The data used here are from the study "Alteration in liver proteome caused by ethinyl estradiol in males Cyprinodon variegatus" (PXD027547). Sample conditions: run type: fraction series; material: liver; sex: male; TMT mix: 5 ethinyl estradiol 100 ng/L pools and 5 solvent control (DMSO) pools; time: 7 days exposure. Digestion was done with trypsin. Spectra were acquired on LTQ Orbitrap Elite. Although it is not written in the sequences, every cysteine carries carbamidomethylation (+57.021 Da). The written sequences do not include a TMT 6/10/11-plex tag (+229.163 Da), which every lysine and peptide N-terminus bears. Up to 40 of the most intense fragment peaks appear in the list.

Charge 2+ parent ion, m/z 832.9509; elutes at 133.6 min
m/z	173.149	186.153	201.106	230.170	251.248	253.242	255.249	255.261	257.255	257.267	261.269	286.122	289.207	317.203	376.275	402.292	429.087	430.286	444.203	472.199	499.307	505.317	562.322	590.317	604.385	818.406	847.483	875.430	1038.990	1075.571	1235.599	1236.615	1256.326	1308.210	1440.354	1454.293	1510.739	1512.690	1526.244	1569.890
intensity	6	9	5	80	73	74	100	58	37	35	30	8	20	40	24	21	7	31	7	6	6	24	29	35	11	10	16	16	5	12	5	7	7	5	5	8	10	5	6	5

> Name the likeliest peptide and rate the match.
SLCPMGWVEK (near certain)

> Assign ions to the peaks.
intact tag 230.170, int(PMG) 286.122, a_1 289.207, b_1 317.203, y_1 376.275, a_2 402.292, b_2 430.286, int(PMGW) 472.199, y_2 505.317, a_3 562.322, b_3 590.317, y_3 604.385, b_5 818.406, y_5 847.483, b_6 875.430, y_7 1075.571, y_8 1235.599